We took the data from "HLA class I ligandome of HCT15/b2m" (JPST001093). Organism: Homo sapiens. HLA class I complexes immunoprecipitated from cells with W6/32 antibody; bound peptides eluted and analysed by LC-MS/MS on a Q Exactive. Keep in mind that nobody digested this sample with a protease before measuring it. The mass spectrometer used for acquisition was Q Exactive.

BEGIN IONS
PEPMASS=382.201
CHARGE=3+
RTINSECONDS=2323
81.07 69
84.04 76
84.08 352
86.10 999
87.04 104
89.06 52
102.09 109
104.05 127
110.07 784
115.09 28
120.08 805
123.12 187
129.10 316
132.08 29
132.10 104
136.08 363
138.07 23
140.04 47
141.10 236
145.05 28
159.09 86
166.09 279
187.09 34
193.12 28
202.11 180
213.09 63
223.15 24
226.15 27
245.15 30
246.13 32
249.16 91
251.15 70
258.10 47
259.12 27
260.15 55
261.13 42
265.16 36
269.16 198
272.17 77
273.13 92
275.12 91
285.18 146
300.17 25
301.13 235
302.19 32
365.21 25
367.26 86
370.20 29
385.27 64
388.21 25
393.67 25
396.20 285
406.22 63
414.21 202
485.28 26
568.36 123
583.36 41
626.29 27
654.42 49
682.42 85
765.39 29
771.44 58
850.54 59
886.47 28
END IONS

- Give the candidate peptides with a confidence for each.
  HYLPDLHHL (near certain, 99%)

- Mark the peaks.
    132.10 y1+
  269.16 y2+
  406.22 y3+
  260.15 y4++
  301.13 b2+
  414.21 b3+
  626.29 b5+
  251.15 y2-H2O+
  388.21 y3-H2O+
  396.20 b3-H2O+
  273.13 a2+
  213.09 internal PD
  275.12 internal HH
  86.10 imm. L/I
  110.07 imm. H
  136.08 imm. Y